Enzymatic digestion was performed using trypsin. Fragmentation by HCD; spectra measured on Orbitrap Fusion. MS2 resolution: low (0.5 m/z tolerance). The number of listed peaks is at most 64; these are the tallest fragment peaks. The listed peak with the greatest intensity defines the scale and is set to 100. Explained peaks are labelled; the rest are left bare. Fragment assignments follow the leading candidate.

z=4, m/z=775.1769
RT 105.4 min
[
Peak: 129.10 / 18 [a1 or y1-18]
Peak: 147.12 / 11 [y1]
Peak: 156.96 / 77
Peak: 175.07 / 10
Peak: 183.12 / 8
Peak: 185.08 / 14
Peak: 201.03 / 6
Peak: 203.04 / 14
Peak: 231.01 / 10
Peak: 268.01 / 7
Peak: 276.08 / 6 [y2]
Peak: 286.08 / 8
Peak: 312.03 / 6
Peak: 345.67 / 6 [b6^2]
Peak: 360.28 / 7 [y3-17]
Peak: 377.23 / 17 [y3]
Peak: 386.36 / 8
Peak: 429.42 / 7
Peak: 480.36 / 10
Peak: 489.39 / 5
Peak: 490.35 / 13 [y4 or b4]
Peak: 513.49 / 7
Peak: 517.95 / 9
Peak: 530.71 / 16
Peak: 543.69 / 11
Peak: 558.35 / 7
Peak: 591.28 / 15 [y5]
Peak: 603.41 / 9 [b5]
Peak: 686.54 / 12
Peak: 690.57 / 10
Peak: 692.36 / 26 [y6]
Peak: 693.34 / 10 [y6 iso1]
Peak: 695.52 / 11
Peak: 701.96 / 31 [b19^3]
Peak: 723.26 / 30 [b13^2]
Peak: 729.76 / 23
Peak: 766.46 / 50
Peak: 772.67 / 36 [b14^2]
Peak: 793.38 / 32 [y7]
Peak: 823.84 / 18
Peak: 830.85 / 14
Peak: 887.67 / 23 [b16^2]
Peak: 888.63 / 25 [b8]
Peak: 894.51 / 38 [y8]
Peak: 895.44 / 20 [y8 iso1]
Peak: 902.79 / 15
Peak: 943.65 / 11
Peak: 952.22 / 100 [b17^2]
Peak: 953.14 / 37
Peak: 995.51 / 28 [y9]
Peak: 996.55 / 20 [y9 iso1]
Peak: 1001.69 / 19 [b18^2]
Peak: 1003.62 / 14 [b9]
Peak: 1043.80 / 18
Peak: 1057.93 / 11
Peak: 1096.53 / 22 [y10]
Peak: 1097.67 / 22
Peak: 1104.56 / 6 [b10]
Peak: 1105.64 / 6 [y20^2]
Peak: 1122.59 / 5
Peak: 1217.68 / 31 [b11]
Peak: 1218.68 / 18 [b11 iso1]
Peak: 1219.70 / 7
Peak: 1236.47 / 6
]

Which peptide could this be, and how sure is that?
RLGYISVVDTLKVVTEEVTTTTTTITEK 0.99

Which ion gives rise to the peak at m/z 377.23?
The peak at m/z 377.23 belongs to y3, i.e. the last 3 residues (TEK), charge 1+.

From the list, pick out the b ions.
b5, b6, b8, b9, b10, b11, b13, b14, b16, b17, b18 and b19.